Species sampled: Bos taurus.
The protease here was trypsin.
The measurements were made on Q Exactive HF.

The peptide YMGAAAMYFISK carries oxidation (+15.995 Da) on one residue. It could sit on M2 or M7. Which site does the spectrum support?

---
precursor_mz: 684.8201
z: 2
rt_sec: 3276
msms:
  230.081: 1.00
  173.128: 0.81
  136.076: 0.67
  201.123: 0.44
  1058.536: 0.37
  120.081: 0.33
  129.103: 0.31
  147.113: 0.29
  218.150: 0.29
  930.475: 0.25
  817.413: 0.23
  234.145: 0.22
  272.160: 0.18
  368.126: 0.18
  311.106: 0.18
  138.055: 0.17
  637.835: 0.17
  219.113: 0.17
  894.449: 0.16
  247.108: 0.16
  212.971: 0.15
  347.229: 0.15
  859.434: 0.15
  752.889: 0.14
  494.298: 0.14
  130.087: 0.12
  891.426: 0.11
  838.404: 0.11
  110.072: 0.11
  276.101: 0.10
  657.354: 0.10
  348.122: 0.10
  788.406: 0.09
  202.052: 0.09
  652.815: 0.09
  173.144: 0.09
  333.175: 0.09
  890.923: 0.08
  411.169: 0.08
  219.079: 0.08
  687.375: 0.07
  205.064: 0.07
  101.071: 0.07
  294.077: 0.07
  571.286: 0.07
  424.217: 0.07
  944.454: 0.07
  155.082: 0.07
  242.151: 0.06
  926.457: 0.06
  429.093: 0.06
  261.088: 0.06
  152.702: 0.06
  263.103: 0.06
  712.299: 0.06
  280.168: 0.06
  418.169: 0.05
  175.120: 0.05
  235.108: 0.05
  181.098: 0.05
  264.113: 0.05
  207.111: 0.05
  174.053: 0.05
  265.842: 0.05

M2 fits b_3 at 368.126, y_8 at 930.475 and y_10 at 1058.536; the alternative, M7, fails to. Site: M2. Peptide: YM[Oxidation]GAAAMYFISK.

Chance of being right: 0.99
Annotated peaks: 136.08 is Imm-Y | 1058.54 is y_10 | 120.08 is Imm-F | 129.10 is y_1-H2O | 147.11 is y_1 | 930.48 is y_8 | 234.15 is y_2 | 368.13 is b_3 | 311.11 is b_2 | 247.11 is b_2-CH4SO | 347.23 is y_3 | 859.43 is y_7 | 494.30 is y_4 | 130.09 is y_1-NH3 | 276.10 is internal-M[Oxidation]GA | 657.35 is y_5 | 788.41 is y_6